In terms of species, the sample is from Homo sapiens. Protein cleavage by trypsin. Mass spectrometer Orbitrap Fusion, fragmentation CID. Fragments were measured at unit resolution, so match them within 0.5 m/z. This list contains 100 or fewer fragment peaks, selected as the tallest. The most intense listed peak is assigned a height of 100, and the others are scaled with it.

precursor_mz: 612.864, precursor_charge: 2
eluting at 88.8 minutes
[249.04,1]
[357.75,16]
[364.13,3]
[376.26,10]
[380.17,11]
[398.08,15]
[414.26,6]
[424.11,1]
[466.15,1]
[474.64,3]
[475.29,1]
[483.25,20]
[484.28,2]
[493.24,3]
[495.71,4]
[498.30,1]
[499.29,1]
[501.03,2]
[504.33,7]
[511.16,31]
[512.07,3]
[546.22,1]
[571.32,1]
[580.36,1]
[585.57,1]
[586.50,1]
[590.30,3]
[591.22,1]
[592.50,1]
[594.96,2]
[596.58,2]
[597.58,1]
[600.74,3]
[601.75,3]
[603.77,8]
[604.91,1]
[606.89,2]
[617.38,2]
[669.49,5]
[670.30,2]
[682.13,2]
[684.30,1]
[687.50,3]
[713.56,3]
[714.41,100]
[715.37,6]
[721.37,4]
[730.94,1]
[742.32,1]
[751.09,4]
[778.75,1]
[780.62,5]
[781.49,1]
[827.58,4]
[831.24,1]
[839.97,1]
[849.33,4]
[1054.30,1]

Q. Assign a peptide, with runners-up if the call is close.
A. FSYLPIQK[+229.1629] (near certain)

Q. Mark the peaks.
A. y1 +K[+229.1629] (376.26) | y2 +Q (504.33) | y3 +I (617.38) | y4 +P (714.41) | y4++ (357.75) | y5 +L (827.58) | y5++ (414.26) | y6++ +Y (495.71) | b3 +FSY (398.08) | b4 +L (511.16) | b6 +PI (721.37) | b7 +Q (849.33) | b3-H2O (380.17) | b4-H2O (493.24) | b5-H2O (590.30) | a4 (483.25) | p-H2O++ (603.77) | b4 isotope (512.07) | y4 isotope (715.37)

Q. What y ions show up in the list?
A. y1, y2, y3, y4, y5 and y6.